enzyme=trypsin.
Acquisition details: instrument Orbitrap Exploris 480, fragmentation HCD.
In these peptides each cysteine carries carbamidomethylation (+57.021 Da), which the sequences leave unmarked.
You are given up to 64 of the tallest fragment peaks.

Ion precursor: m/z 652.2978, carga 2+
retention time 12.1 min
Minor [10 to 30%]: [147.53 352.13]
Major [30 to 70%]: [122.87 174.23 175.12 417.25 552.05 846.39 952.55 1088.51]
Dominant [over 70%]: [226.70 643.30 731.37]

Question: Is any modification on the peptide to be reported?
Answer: The answer is no.

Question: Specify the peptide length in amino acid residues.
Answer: It contains 11 residues.

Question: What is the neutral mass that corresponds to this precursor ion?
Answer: 1302.581 Da. Working: subtract the proton mass 1.00728 from the m/z, then multiply by 2.

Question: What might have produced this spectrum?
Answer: QSNQDAQDIER
Assignment confidence: 0.99

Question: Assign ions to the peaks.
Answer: 175.12 -> y(1); 417.25 -> y(3); 731.37 -> y(6); 846.39 -> y(7); 1088.51 -> y(9); 643.30 -> parent-H2O 2+

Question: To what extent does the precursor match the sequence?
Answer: Taking 652.2973 as the calculated m/z, the error equals +0.8 ppm.